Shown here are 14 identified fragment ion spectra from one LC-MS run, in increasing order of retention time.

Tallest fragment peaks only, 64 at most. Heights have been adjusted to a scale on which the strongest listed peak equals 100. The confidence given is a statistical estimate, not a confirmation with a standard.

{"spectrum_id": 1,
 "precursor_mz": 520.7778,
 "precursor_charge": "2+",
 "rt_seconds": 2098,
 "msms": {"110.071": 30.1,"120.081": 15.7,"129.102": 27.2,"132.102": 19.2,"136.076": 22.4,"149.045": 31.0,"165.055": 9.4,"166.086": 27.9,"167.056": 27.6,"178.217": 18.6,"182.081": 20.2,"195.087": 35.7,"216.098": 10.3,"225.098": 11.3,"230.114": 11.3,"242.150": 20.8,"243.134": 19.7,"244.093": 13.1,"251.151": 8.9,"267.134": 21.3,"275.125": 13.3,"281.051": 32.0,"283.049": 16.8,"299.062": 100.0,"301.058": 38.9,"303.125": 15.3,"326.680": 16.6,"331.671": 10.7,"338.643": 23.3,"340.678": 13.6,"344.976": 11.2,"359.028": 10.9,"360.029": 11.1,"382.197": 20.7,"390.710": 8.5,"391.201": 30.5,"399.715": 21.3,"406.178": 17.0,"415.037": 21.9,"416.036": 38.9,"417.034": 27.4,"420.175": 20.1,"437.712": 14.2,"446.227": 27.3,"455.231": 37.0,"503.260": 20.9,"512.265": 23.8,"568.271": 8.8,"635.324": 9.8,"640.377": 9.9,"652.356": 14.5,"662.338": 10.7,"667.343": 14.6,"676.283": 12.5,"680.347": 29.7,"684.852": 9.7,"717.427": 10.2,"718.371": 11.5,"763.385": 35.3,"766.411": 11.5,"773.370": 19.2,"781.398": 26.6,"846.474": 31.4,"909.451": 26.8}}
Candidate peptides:
#1 GHERSITQI - very high
PTMs: none | Theoretical neutral mass: 1039.5411 Da | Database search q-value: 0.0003 | Protein's organism: Homo sapiens
Fragment ions:
- b8++, 455.231
- b2, 195.087
- b7-H2O, 763.385
- y7, 846.474
- b7++, 391.201
- imm H, 110.071
- b6, 680.347
- b8-H2O++, 446.227
- b8, 909.451
- b7, 781.398
- prec-NH3++, 512.265
- y2-H2O, 242.150
- b7-H2O++, 382.197
- y2-NH3, 243.134
- y1, 132.102
- a6, 652.356
- b6++, 340.678
- b6-H2O++, 331.671
- b6-H2O, 662.338
- y6, 717.427

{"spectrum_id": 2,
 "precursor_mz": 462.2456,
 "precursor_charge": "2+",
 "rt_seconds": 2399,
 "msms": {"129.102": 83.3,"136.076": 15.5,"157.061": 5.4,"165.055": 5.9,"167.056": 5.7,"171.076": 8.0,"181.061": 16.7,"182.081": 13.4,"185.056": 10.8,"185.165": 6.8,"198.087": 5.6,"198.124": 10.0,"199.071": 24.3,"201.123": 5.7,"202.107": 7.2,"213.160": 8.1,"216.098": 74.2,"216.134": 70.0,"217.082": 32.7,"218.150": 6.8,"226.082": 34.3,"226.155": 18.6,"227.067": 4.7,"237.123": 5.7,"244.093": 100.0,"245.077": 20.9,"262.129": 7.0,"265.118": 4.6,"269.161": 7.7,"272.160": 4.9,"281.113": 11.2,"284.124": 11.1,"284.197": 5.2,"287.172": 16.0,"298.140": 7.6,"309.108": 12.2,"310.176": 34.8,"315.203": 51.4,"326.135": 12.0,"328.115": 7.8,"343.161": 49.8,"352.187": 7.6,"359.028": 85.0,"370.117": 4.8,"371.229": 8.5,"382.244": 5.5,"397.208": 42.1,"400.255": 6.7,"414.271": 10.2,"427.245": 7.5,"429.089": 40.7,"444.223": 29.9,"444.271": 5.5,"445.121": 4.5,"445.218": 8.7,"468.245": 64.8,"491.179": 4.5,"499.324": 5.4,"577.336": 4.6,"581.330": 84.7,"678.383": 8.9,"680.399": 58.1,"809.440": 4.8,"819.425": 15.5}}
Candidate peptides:
#1 NEVLASKY - very high
PTMs: none | Theoretical neutral mass: 922.4760 Da | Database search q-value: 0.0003 | Protein's organism: Homo sapiens
Fragment ions:
- b2, 244.093
- y5, 581.330
- a2, 216.098
- int(SK), 216.134
- y4, 468.245
- y6, 680.399
- b3, 343.161
- y3, 397.208
- y2, 310.176
- b2-H2O, 226.082
- int(ASK), 287.172
- imm Y, 136.076
- y1, 182.081
- b3-NH3, 326.135
- int(SK-H2O), 198.124
- int(VLAS), 371.229
- int(VL), 213.160
- int(ASK-H2O), 269.161
- int(VL-CO), 185.165
- int(LASK), 400.255
- int(VLA), 284.197
- int(LAS), 272.160
- y7, 809.440
- b2-NH3, 227.067

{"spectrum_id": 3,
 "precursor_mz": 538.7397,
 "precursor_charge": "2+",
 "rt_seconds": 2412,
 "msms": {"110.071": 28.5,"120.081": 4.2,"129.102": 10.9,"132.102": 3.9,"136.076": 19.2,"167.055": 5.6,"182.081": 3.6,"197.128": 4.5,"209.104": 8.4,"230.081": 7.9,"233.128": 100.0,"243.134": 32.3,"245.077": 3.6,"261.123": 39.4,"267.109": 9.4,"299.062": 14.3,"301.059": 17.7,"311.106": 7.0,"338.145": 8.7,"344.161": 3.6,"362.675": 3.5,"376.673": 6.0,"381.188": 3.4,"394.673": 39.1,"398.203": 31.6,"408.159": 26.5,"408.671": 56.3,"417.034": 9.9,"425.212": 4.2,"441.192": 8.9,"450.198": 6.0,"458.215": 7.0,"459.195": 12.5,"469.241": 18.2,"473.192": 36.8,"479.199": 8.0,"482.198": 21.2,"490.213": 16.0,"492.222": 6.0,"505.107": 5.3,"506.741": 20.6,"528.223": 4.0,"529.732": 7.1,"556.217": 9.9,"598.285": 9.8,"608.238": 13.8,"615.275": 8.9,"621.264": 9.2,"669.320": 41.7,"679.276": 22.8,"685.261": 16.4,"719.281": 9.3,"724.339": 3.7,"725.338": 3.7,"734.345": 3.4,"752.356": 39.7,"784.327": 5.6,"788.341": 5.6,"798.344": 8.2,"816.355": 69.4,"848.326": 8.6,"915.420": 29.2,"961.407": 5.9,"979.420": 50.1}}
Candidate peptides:
#1 PYM[Oxidation]AEAHEL - very high
PTMs: oxidation on M3 | Theoretical neutral mass: 1075.4644 Da | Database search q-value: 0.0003 | Protein's organism: Homo sapiens
Fragment ions:
- a2, 233.128
- y7, 816.355
- b7++, 408.671
- y8, 979.420
- y6, 669.320
- y7-CH4SO, 752.356
- b2, 261.123
- b8++, 473.192
- y2-H2O, 243.134
- y3, 398.203
- y8-CH4SO, 915.420
- imm H, 110.071
- b3, 408.159
- b6, 679.276
- prec-CH4SO++, 506.741
- imm Y, 136.076
- y4, 469.241
- y8++, 490.213
- b5, 608.238
- y5, 598.285
- int(HE), 267.109
- b6-CH4SO, 615.275
- int(EAH), 338.145
- int(AH), 209.104
- y7-H2O, 798.344
- b4, 479.199
- prec-H2O++, 529.732
- y8-CH4SO++, 458.215
- int(YM[Oxidation]), 311.106
- y8-H2O, 961.407
- y1, 132.102
- b3-CH4SO, 344.161

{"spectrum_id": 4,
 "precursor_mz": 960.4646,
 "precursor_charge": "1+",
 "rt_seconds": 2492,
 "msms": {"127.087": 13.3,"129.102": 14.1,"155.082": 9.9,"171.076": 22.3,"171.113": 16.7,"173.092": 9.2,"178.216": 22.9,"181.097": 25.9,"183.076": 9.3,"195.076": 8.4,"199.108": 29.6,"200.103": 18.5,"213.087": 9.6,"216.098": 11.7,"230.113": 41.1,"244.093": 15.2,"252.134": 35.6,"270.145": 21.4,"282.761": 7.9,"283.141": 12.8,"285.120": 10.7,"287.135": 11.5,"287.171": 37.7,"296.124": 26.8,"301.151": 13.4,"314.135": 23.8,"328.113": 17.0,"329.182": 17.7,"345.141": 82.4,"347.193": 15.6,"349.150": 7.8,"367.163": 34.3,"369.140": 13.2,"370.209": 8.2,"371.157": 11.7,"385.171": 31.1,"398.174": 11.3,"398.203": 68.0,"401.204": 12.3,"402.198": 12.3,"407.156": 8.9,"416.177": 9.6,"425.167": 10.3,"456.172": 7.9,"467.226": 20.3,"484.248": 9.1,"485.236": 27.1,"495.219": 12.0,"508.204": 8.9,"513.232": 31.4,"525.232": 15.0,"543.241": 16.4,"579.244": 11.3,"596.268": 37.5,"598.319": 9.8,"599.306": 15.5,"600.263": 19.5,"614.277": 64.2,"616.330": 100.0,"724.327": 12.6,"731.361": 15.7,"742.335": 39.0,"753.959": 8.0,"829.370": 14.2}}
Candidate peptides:
#1 TQDPTAQSL - very high
PTMs: none | Theoretical neutral mass: 959.4560 Da | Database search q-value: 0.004 | Protein's organism: Homo sapiens
Fragment ions:
- y6, 616.330
- b3, 345.141
- int(PTAQ), 398.203
- b6, 614.277
- b2, 230.113
- b7, 742.335
- b6-H2O, 596.268
- int(PTA-H2O), 252.134
- int(DPTA), 385.171
- int(PTAQS), 485.236
- int(DPT-H2O), 296.124
- int(DPT), 314.135
- int(PTA), 270.145
- y3-H2O, 329.182
- b5, 543.241
- y7, 731.361
- y3, 347.193
- y6-NH3, 599.306
- b5-H2O, 525.232
- b8, 829.370
- int(TAQ), 301.151
- int(TAQ-H2O), 283.141
- b7-H2O, 724.327
- y4-NH3, 401.204
- int(AQS), 287.135
- b4-NH3, 425.167
- y6-H2O, 598.319

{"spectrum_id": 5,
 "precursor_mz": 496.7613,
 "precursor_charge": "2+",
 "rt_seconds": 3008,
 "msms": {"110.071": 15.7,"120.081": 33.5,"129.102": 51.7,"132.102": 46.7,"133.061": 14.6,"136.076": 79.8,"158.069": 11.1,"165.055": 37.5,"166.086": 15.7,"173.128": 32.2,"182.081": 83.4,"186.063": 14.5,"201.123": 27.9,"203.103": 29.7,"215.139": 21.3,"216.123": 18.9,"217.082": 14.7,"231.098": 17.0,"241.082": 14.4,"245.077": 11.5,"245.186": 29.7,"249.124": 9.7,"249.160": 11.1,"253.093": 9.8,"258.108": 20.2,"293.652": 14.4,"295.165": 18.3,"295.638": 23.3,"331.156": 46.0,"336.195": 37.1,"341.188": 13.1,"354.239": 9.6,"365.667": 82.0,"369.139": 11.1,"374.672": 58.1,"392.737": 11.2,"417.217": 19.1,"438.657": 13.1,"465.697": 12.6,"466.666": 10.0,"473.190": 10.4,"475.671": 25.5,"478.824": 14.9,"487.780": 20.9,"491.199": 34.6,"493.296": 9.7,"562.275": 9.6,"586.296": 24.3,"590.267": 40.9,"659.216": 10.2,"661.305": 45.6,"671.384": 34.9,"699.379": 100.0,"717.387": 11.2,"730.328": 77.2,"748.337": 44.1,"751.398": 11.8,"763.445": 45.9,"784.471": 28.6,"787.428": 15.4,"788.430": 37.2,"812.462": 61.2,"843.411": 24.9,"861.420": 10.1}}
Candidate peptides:
#1 DHTHVASLL - very high
PTMs: none | Theoretical neutral mass: 991.5087 Da | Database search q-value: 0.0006 | Protein's organism: Homo sapiens
Fragment ions:
- b7-H2O++, 365.667
- b7-H2O, 730.328
- b7++, 374.672
- y1, 132.102
- b6++, 331.156
- b6, 661.305
- b7, 748.337
- b5, 590.267
- b4, 491.199
- y2, 245.186
- b8-H2O, 843.411
- b5++, 295.638
- imm H, 110.071
- b4-H2O, 473.190
- b8, 861.420
- b2, 253.093
- a5, 562.275

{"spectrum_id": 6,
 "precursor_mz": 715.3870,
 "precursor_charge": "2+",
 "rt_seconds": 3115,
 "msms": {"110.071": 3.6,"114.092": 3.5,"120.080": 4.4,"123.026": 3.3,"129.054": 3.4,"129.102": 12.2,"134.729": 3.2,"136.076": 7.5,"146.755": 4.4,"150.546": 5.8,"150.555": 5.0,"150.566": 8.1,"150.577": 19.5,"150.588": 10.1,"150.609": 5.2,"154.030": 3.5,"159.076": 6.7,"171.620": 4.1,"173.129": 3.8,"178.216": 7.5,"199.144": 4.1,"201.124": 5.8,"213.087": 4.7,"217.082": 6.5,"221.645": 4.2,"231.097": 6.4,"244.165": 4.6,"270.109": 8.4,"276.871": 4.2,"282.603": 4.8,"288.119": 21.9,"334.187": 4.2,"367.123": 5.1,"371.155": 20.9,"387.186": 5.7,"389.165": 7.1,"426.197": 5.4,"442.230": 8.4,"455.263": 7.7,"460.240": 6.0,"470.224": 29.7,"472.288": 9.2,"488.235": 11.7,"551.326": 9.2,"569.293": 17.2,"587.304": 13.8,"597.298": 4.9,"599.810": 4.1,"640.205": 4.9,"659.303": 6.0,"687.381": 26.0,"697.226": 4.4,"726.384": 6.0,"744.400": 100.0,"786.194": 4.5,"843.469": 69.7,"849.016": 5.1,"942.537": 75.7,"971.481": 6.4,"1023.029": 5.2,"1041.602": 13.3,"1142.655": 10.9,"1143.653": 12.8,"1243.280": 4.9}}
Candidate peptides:
#1 TGETVVVGGGTPSRL - very high
PTMs: none | Theoretical neutral mass: 1428.7573 Da | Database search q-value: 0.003 | Protein's organism: Homo sapiens
Fragment ions:
- y8, 744.400
- y10, 942.537
- y9, 843.469
- b5-H2O, 470.224
- y7, 687.381
- b3, 288.119
- b4-H2O, 371.155
- b6-H2O, 569.293
- b6, 587.304
- y11, 1041.602
- y12 iso1, 1143.653
- b5, 488.235
- y12, 1142.655
- y4, 472.288
- b3-H2O, 270.109
- y4-NH3, 455.263
- b4, 389.165
- b2, 159.076
- int(ET), 231.097
- a5, 460.240
- y8-H2O, 726.384
- int(TV), 201.124
- int(GETV), 387.186
- int(ET-H2O), 213.087
- int(VV), 199.144
- int(TV-CO), 173.129
- y1-H2O, 114.092

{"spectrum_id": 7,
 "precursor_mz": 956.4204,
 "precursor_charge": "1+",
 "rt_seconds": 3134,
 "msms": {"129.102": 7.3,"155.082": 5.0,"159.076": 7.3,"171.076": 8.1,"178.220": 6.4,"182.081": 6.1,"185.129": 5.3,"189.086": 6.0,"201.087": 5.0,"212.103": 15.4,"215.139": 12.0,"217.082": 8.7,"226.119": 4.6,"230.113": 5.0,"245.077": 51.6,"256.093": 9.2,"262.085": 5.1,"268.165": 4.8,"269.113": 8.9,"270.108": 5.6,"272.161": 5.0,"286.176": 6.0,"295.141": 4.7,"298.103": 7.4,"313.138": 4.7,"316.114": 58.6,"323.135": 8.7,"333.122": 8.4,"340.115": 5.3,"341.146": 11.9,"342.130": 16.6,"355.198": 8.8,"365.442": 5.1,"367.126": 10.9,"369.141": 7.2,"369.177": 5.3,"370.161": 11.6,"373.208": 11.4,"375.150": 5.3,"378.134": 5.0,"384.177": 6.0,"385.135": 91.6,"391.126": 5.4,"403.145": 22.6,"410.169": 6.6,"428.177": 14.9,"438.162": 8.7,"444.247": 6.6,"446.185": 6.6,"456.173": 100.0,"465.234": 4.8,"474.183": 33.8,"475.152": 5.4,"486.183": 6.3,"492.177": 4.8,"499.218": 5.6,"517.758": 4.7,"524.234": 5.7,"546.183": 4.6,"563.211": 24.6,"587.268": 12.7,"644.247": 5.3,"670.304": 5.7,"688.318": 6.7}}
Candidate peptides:
#1 DEASAITSY - very high
PTMs: none | Theoretical neutral mass: 955.4135 Da | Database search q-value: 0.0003 | Protein's organism: Homo sapiens
Fragment ions:
- b5-H2O, 456.173
- b4-H2O, 385.135
- b3, 316.114
- b2, 245.077
- b5, 474.183
- b4, 403.145
- int(ASA-H2O), 212.103
- b6, 587.268
- int(IT), 215.139
- y3, 370.161
- int(SAIT), 373.208
- y2, 269.113
- a2, 217.082
- int(TS-H2O), 171.076
- int(AS), 159.076
- b7, 688.318
- a5, 446.185
- y1, 182.081
- int(TS), 189.086
- int(AIT), 286.176
- b7-H2O, 670.304
- a4, 375.150
- int(AI), 185.129
- int(SAI), 272.161
- int(ASA), 230.113
- int(EA), 201.087
- y4-H2O, 465.234
- int(AIT-H2O), 268.165

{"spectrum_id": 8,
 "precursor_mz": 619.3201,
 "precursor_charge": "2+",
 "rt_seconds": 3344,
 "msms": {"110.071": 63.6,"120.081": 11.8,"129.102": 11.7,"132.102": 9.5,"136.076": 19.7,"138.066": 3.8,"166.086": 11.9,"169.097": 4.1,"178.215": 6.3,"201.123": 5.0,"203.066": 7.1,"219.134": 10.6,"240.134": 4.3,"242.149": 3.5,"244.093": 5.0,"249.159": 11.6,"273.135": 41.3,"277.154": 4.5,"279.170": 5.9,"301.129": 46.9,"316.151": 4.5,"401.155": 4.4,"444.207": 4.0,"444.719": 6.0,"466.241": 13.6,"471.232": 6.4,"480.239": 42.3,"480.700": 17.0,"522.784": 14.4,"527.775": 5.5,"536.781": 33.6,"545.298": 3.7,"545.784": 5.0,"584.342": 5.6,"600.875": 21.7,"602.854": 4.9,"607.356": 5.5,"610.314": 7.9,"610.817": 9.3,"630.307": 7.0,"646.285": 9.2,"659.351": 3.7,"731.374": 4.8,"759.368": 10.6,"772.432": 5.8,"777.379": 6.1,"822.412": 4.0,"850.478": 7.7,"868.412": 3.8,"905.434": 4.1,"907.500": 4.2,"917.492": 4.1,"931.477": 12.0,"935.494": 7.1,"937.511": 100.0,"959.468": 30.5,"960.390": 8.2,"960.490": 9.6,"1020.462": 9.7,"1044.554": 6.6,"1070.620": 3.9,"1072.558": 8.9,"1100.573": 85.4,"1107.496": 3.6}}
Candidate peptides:
#1 HYSSRLGSAIF - very high
PTMs: none | Theoretical neutral mass: 1236.6251 Da | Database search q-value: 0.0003 | Protein's organism: Homo sapiens
Fragment ions:
- y9, 937.511
- y10, 1100.573
- imm H, 110.071
- b2, 301.129
- b9++, 480.239
- a2, 273.135
- b10++, 536.781
- b9, 959.468
- imm Y, 136.076
- a9, 931.477
- y1, 166.086
- imm F, 120.081
- prec-H2O++ iso1, 610.817
- b10, 1072.558
- prec-H2O++, 610.314
- y8, 850.478
- a10, 1044.554
- b9-H2O++, 471.232
- b8++, 444.719
- y2, 279.170
- b10-H2O++, 527.775
- b5++, 316.151

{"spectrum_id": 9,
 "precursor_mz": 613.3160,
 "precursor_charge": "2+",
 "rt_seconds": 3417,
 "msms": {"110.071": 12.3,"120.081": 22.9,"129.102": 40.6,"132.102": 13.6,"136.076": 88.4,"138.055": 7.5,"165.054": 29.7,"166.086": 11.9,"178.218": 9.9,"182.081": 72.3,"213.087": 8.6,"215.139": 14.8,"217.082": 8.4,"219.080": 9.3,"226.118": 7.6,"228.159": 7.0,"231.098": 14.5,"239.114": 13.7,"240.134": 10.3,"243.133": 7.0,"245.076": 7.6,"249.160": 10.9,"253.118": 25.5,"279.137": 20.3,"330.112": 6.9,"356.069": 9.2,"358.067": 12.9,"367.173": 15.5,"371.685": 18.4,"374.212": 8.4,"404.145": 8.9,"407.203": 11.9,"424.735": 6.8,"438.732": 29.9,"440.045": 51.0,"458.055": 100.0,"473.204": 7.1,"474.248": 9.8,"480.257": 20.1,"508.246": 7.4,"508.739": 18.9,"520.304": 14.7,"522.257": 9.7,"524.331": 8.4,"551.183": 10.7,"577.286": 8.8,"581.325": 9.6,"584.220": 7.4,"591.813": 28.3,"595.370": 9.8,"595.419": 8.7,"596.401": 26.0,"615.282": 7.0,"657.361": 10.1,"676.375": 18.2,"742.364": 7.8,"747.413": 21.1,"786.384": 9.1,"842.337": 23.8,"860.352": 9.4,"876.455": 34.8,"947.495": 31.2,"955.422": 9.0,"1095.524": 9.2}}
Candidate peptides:
#1 THQLPVAEAM[Oxidation]L - very high
PTMs: oxidation on M10 | Theoretical neutral mass: 1224.6173 Da | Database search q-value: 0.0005 | Protein's organism: Homo sapiens
Fragment ions:
- b8, 876.455
- b9, 947.495
- b8++, 438.732
- b7, 747.413
- y2, 279.137
- b4, 480.257
- b6, 676.375
- b3, 367.173
- y2-CH4SO, 215.139
- b2, 239.114
- y1, 132.102
- imm H, 110.071
- b9++, 474.248
- b7++, 374.212
- int(PVAEAM[Oxidation]), 615.282

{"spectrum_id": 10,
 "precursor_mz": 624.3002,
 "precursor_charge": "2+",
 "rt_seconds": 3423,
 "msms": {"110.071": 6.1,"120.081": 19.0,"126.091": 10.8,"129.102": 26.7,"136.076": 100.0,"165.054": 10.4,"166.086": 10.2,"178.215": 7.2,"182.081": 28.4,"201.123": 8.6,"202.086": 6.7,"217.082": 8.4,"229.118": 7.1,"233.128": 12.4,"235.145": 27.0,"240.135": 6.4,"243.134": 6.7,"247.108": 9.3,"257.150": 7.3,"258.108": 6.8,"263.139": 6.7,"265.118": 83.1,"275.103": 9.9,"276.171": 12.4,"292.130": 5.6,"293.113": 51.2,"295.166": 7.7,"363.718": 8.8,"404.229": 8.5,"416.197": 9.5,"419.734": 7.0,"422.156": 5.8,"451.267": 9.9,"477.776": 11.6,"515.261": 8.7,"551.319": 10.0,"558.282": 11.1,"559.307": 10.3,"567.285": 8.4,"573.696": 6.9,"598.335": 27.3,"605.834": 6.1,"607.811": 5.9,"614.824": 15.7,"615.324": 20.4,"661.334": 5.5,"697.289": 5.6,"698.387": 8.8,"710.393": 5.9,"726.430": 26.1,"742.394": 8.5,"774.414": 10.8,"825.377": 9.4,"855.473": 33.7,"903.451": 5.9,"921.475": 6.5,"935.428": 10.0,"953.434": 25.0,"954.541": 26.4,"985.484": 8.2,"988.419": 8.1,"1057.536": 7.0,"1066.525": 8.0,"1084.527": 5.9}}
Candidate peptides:
#1 YEEQFKQLY - very high
PTMs: none | Theoretical neutral mass: 1246.5870 Da | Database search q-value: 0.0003
Fragment ions:
- imm Y, 136.076
- a2, 265.118
- b2, 293.113
- y1, 182.081
- b7, 953.434
- imm F, 120.081
- int(FK), 276.171
- y4, 551.319
- b7-H2O, 935.428
- b2-H2O, 275.103
- b6, 825.377
- y5, 698.387
- int(QFK), 404.229
- b8, 1066.525
- y2, 295.166
- int(EQ), 258.108
- y8, 1084.527
- b3, 422.156
- b5, 697.289
Looks chimeric with: EYVEKFYRI (2+, m/z 623.83): y3 451.267, y4 598.335, y5 726.430, y6 855.473, y7 954.541

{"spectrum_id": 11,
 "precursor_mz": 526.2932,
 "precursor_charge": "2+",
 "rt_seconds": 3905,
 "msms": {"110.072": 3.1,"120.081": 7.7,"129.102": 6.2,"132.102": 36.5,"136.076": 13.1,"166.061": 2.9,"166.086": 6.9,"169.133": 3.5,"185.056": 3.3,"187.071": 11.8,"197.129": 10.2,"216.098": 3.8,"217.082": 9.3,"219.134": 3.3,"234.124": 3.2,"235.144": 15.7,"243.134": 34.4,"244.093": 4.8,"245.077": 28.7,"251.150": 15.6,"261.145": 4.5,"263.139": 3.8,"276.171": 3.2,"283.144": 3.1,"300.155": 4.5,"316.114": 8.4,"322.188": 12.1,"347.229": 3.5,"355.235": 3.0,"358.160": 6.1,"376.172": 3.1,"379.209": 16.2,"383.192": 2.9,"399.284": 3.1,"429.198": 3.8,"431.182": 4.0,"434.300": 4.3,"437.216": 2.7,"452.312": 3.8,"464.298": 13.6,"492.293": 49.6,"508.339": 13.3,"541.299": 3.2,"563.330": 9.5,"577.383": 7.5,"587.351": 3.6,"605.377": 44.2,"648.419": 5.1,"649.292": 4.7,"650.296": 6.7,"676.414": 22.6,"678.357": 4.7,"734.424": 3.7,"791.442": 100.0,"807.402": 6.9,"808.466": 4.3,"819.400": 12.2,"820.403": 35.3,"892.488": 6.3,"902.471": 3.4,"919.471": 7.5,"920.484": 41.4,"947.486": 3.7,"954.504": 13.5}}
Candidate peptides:
#1 IHAGIIADEL - very high
PTMs: none | Theoretical neutral mass: 1050.5710 Da | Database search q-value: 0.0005 | Protein's organism: Homo sapiens
Fragment ions:
- b8, 791.442
- b5, 492.293
- b6, 605.377
- b9, 920.484
- y1, 132.102
- y2-H2O, 243.134
- int(DE), 245.077
- b7, 676.414
- b4, 379.209
- b2, 251.150
- a5, 464.298
- b3, 322.188
- int(AD), 187.071
- int(DE-CO), 217.082
- int(ADE), 316.114
- a6, 577.383
- a9, 892.488
- y3-H2O, 358.160
- a7, 648.419
- int(IAD), 300.155
- y2, 261.145
- y4-H2O, 429.198
- b9-H2O, 902.471
- imm H, 110.072
- y3, 376.172
- int(AGII), 355.235

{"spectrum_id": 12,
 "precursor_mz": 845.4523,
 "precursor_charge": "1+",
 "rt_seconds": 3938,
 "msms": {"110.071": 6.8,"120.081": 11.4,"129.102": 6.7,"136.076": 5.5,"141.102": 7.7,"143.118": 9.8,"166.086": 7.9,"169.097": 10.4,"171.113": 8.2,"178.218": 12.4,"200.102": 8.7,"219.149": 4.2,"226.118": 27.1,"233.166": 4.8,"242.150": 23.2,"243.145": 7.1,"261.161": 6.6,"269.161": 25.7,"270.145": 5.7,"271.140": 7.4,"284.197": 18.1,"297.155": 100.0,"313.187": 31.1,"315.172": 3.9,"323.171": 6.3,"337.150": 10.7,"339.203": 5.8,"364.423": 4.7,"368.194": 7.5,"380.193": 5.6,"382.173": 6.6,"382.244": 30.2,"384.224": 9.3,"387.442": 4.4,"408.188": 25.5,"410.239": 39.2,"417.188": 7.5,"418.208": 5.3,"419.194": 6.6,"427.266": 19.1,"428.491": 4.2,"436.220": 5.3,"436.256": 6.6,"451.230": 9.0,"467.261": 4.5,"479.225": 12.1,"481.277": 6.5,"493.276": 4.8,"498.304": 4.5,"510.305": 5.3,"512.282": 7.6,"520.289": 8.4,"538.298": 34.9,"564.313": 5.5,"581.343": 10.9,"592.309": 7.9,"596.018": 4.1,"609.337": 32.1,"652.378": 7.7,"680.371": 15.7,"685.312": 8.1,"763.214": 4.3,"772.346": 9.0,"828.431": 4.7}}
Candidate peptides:
#1 PAGALQAAF - very high
PTMs: none | Theoretical neutral mass: 844.4443 Da | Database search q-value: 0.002 | Protein's organism: Homo sapiens
Fragment ions:
- b4, 297.155
- b5, 410.239
- b6, 538.298
- b7, 609.337
- int(ALQ), 313.187
- a5, 382.244
- b3, 226.118
- a4, 269.161
- int(LQ), 242.150
- b8, 680.371
- imm F, 120.081
- a7, 581.343
- b2, 169.097
- int(ALQA), 384.224
- int(QA), 200.102
- b6-H2O, 520.289
- y1, 166.086
- b7-NH3, 592.309
- a8, 652.378
- a2, 141.102
- int(QAA), 271.140
- y4-NH3, 419.194
- a6, 510.305
- y4, 436.220
- y4-H2O, 418.208
- prec-NH3, 828.431

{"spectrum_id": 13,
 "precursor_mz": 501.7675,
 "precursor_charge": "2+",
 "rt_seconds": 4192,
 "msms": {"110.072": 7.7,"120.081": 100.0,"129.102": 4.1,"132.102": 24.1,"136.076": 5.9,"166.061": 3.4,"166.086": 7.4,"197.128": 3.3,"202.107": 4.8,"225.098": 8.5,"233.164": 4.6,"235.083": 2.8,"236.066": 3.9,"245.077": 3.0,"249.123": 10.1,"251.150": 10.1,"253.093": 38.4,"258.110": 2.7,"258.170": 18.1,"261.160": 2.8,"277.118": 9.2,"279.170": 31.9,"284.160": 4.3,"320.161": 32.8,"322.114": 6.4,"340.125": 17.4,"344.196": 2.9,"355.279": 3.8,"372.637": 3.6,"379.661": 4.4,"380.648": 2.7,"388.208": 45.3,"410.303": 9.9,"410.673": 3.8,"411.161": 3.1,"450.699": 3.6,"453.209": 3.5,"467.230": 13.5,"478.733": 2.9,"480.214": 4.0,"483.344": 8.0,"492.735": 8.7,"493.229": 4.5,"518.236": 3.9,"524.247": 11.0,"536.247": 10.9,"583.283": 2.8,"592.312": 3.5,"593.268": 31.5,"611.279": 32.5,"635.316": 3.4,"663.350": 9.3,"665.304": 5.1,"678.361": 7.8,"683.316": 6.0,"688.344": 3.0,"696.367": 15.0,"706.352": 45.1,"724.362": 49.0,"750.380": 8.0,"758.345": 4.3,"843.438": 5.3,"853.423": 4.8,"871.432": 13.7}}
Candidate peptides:
#1 IHSDASLFL - very high
PTMs: none | Theoretical neutral mass: 1001.5182 Da | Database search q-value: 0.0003 | Protein's organism: Homo sapiens
Fragment ions:
- imm F, 120.081
- b7, 724.362
- b7-H2O, 706.352
- b6, 611.279
- y2, 279.170
- b6-H2O, 593.268
- y1, 132.102
- int(HSD), 340.125
- a7, 696.367
- b8, 871.432
- b5, 524.247
- b2, 251.150
- int(HS), 225.098
- imm H, 110.072
- int(HSD-H2O), 322.114
- a8, 843.438
- b8-H2O, 853.423
- b4, 453.209
- int(HSDA), 411.161
- y2-H2O, 261.160
- a6, 583.283

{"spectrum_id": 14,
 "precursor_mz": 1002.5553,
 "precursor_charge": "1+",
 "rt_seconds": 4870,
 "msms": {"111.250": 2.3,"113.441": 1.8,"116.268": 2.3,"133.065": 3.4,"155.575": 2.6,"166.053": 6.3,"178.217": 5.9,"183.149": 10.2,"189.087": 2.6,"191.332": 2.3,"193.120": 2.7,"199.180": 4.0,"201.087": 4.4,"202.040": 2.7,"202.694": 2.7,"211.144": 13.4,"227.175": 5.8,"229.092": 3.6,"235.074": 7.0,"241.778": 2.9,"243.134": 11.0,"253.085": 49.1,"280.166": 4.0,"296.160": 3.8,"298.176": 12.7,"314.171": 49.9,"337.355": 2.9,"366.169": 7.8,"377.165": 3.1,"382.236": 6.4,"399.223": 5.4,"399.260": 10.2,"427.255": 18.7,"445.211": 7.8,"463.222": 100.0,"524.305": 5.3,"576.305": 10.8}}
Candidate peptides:
#1 IEALLPLSM[Oxidation] - very high
PTMs: oxidation on M9 | Theoretical neutral mass: 1001.5467 Da | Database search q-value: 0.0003 | Protein's organism: Homo sapiens
Fragment ions:
- y4, 463.222
- b3, 314.171
- y2, 253.085
- b4, 427.255
- int(LP), 211.144
- int(PLS), 298.176
- b2, 243.134
- y5, 576.305
- a4, 399.260
- int(LP-CO), 183.149
- y3, 366.169
- y4-H2O, 445.211
- y2-H2O, 235.074
- y1, 166.053
- int(LL), 227.175
- y4-CH4SO, 399.223
- int(EA), 201.087
- int(LL-CO), 199.180
- int(PLS-H2O), 280.166
- y2-CH4SO, 189.087

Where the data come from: Origin (species): Homo sapiens. Experimental condition: extract: HLA-I bound peptides (immunoprecipitation). No enzymatic digestion preceded the measurement of these peptides. Measured on Orbitrap Fusion Lumos (HCD).